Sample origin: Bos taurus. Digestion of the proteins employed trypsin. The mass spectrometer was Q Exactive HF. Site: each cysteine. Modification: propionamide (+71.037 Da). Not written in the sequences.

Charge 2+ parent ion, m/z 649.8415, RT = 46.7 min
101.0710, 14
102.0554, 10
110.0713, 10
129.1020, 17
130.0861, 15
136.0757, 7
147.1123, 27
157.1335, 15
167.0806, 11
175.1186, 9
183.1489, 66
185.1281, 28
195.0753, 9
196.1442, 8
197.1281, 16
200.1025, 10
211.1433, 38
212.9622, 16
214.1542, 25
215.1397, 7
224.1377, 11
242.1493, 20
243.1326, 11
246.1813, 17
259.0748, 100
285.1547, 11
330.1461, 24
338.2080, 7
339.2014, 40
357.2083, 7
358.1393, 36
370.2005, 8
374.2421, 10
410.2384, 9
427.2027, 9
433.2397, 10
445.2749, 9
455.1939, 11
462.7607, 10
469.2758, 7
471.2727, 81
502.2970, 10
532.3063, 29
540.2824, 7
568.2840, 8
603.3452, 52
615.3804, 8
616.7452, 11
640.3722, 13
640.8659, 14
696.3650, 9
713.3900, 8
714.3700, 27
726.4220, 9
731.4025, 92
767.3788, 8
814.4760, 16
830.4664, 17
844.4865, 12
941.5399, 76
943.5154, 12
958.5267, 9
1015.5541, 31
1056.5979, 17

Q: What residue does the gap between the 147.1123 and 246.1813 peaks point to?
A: Subtraction gives 99.0690, which matches the residue mass of valine (V) (99.0684).

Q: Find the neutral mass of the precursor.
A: 1297.668 Da, found by subtracting 1.00728 from the m/z and multiplying the difference by 2.

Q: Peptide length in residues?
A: 12 residues in total.

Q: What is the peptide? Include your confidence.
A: [-17.0265]-QM[+15.9949]VPLQASAQVK [secure, 99%]

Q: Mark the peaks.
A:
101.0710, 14 [imm Q]
102.0554, 10 [none]
110.0713, 10 [none]
129.1020, 17 [y1-H2O]
130.0861, 15 [y1-NH3]
136.0757, 7 [none]
147.1123, 27 [y1]
157.1335, 15 [none]
167.0806, 11 [none]
175.1186, 9 [none]
183.1489, 66 [int. PL-CO]
185.1281, 28 [none]
195.0753, 9 [b2-CH4SO]
196.1442, 8 [none]
197.1281, 16 [int. VP]
200.1025, 10 [int. QA]
211.1433, 38 [int. PL]
212.9622, 16 [none]
214.1542, 25 [int. LQ-CO]
215.1397, 7 [none]
224.1377, 11 [none]
242.1493, 20 [int. LQ]
243.1326, 11 [none]
246.1813, 17 [y2]
259.0748, 100 [b2]
285.1547, 11 [none]
330.1461, 24 [a3]
338.2080, 7 [none]
339.2014, 40 [int. PLQ]
357.2083, 7 [y3-NH3]
358.1393, 36 [b3]
370.2005, 8 [none]
374.2421, 10 [y3]
410.2384, 9 [int. PLQA]
427.2027, 9 [a4]
433.2397, 10 [none]
445.2749, 9 [y4]
455.1939, 11 [b4]
462.7607, 10 [y9-NH3 2+]
469.2758, 7 [none]
471.2727, 81 [y9 2+]
502.2970, 10 [none]
532.3063, 29 [y5]
540.2824, 7 [a5]
568.2840, 8 [b5]
603.3452, 52 [y6]
615.3804, 8 [none]
616.7452, 11 [none]
640.3722, 13 [none]
640.8659, 14 [none]
696.3650, 9 [none]
713.3900, 8 [y7-H2O]
714.3700, 27 [y7-NH3]
726.4220, 9 [none]
731.4025, 92 [y7]
767.3788, 8 [b7]
814.4760, 16 [none]
830.4664, 17 [none]
844.4865, 12 [y8]
941.5399, 76 [y9]
943.5154, 12 [none]
958.5267, 9 [none]
1015.5541, 31 [none]
1056.5979, 17 [none]